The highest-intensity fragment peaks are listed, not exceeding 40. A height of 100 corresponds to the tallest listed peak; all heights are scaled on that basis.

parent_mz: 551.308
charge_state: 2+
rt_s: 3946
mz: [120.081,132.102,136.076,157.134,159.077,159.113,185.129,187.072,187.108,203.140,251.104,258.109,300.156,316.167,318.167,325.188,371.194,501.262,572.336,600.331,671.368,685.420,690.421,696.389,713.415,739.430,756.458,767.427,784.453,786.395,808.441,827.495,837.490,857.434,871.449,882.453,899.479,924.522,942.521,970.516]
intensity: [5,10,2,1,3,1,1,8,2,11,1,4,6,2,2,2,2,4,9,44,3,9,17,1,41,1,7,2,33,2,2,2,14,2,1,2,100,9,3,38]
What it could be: {"VRMNVLADAL": 0.99}
Modified residues: none
Elemental formula: C47H84N14O14S
Calculated monoisotopic mass: 1100.6012 Da
Explained intensity: 83%
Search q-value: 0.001
From protein: Small ribosomal subunit protein uS8 (RPS15A, P62244)
Protein positions: 2-11
Protein's organism: Homo sapiens
Neutral mass: 1100.601 Da
Assignments: b8 (899.479) | b5 (600.331) | b6 (713.415) | b9 (970.516) | b7 (784.453) | y2 (203.140) | y1 (132.102) | a6 (685.420) | a5 (572.336) | internal AD (187.072) | a7 (756.458) | y3-H2O (300.156) | internal ADA (258.109) | b4 (501.262) | a9 (942.521) | internal AD-CO (159.077) | y4-H2O (371.194) | y3 (318.167) | b8-NH3 (882.453) | b7-NH3 (767.427) | b6-NH3 (696.389) | y2-H2O (185.129)

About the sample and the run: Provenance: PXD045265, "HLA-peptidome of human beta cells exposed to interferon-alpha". Source organism: Homo sapiens. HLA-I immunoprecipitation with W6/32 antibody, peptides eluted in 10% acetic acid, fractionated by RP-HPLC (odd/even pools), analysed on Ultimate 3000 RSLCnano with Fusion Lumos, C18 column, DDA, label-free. Recorded for this sample: strain: ECN90 beta-cell line; material: pancreatic beta cells; treatment: interferon-alpha; fraction: odd HPLC fractions pool. Sample preparation did not include digestion with a protease.